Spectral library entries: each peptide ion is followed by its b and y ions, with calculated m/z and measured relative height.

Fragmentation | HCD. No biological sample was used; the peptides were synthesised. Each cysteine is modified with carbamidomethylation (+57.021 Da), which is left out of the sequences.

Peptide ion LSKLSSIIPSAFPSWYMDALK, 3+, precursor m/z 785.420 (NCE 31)
147.113 : 2881 [y1] | 201.123 : 1978 [b2] | 260.197 : 1028 [y2] | 329.218 : 513 [b3] | 331.234 : 1231 [y3] | 442.302 : 951 [b4] | 446.261 : 1236 [y4] | 529.334 : 1509 [b5] | 555.768 : 4973 [y9++] | 577.301 : 1497 [y5]
616.366 : 1442 [b6] | 629.302 : 977 [y10++] | 729.451 : 5347 [b7] | 740.365 : 2805 [y6] | 756.863 : 1663 [y13++] | 842.535 : 4194 [b8] | 926.444 : 1814 [y7] | 1013.476 : 2520 [y8] | 1097.656 : 1755 [b11] | 1110.529 : 10000 [y9]
1244.725 : 1053 [b12] | 1415.666 : 856 [y12] | 1512.719 : 1144 [y13]

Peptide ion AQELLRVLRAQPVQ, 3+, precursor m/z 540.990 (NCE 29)
147.076 : 10000 [y1] | 200.103 : 2964 [b2] | 246.145 : 183 [y2] | 329.146 : 407 [b3] | 343.198 : 753 [y3] | 356.211 : 153 [b6++] | 405.745 : 32 [b7++] | 406.243 : 10 [y7++] | 442.230 : 58 [b4] | 462.287 : 17 [b8++]
533.828 : 138 [y9++] | 540.338 : 974 [b9++] | 555.314 : 26 [b5] | 575.856 : 177 [b10++] | 590.370 : 370 [y10++] | 639.886 : 9741 [b11++] | 646.912 : 1097 [y11++] | 688.412 : 754 [b12++] | 698.394 : 74 [y6] | 711.433 : 5835 [y12++]
737.946 : 8877 [b13++] | 775.462 : 395 [y13++] | 810.483 : 27 [b7] | 811.478 : 50 [y7] | 910.547 : 44 [y8] | 923.567 : 15 [b8]

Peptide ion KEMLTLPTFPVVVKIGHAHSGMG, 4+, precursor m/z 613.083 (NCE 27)
433.701 : 479 [y9++] | 457.754 : 352 [b8++] | 463.587 : 4670 [y14+++] | 502.269 : 532 [b4] | 512.610 : 780 [y15+++] | 547.282 : 751 [y11++] | 578.643 : 5156 [y17+++] | 596.816 : 1279 [y12++] | 603.317 : 2346 [b5] | 646.351 : 1151 [y13++]
694.877 : 10000 [y14++] | 716.401 : 4397 [b6] | 768.411 : 1649 [y15++] | 818.935 : 743 [y16++] | 866.394 : 656 [y9] | 867.461 : 3467 [y17++] | 914.502 : 1031 [b8] | 994.489 : 399 [y10] | 1061.570 : 722 [b9] | 1093.557 : 425 [y11]

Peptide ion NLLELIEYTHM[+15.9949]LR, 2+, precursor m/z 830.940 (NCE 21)
175.119 : 1451 [y1] | 228.134 : 3286 [b2] | 288.203 : 803 [y2] | 341.218 : 3779 [b3] | 435.238 : 1735 [y3] | 470.261 : 6011 [b4] | 572.297 : 3772 [y4] | 583.345 : 6890 [b5] | 596.313 : 837 [y9++] | 660.834 : 1882 [y10++]
673.345 : 3752 [y5] | 696.429 : 3779 [b6] | 717.376 : 6846 [y11++] | 773.919 : 1317 [y12++] | 825.472 : 2639 [b7] | 836.408 : 7148 [y6] | 965.451 : 10000 [y7] | 988.535 : 923 [b8] | 1078.535 : 6782 [y8] | 1191.619 : 4490 [y9]
1226.642 : 754 [b10] | 1320.662 : 4429 [y10] | 1373.677 : 567 [b11] | 1433.746 : 1536 [y11] | 1486.761 : 1008 [b12]

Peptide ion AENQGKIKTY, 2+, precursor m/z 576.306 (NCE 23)
182.081 : 1471 [y1] | 201.087 : 2415 [b2] | 283.129 : 8760 [y2] | 315.130 : 1225 [b3] | 411.224 : 3464 [y3] | 435.246 : 1591 [b8++] | 443.188 : 1843 [b4] | 476.267 : 8276 [y8++] | 485.769 : 10000 [b9++] | 500.210 : 484 [b5]
524.308 : 1797 [y4] | 540.788 : 1769 [y9++] | 628.305 : 1133 [b6] | 652.403 : 738 [y5] | 709.424 : 3953 [y6] | 741.389 : 4097 [b7] | 837.483 : 1055 [y7] | 869.484 : 8232 [b8] | 951.526 : 2261 [y8]

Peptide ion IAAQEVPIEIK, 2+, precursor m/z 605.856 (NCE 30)
147.113 : 1324 [y1] | 185.128 : 6836 [b2] | 256.166 : 1799 [b3] | 260.197 : 1469 [y2] | 300.192 : 589 [y5++] | 384.224 : 779 [b4] | 389.239 : 880 [y3] | 478.277 : 728 [y8++] | 502.324 : 184 [y4] | 513.267 : 753 [b5]
513.795 : 815 [y9++] | 549.314 : 221 [y10++] | 599.376 : 10000 [y5] | 612.335 : 661 [b6] | 698.445 : 3906 [y6] | 827.487 : 6934 [y7] | 951.515 : 243 [b9] | 955.546 : 2186 [y8] | 1026.583 : 4773 [y9] | 1097.620 : 2292 [y10]

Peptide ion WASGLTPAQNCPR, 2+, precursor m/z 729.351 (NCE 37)
175.119 : 243 [y1] | 258.124 : 1121 [b2] | 272.172 : 1125 [y2] | 345.156 : 712 [b3] | 402.177 : 220 [b4] | 421.701 : 891 [y7++] | 432.202 : 521 [y3] | 472.224 : 143 [y8++] | 515.261 : 362 [b5] | 546.245 : 844 [y4]
674.304 : 775 [y5] | 745.341 : 982 [y6] | 842.394 : 10000 [y7] | 943.441 : 2871 [y8] | 1056.526 : 645 [y9] | 1113.547 : 1041 [y10] | 1200.579 : 2391 [y11] | 1271.616 : 876 [y12]

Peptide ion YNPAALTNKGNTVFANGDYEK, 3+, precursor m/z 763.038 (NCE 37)
147.113 : 7090 [y1] | 276.155 : 1487 [y2] | 278.114 : 7705 [b2] | 439.219 : 4988 [y3] | 554.246 : 1804 [y4] | 611.267 : 4199 [y5] | 725.310 : 5698 [y6] | 796.347 : 5239 [y7] | 829.394 : 1387 [y15++] | 921.455 : 1859 [y17++]
943.416 : 10000 [y8] | 1005.500 : 1327 [y19++] | 1042.484 : 2695 [y9] | 1143.532 : 1410 [y10] | 1144.575 : 1366 [b11] | 1314.596 : 3323 [y12] | 1657.782 : 1232 [y15]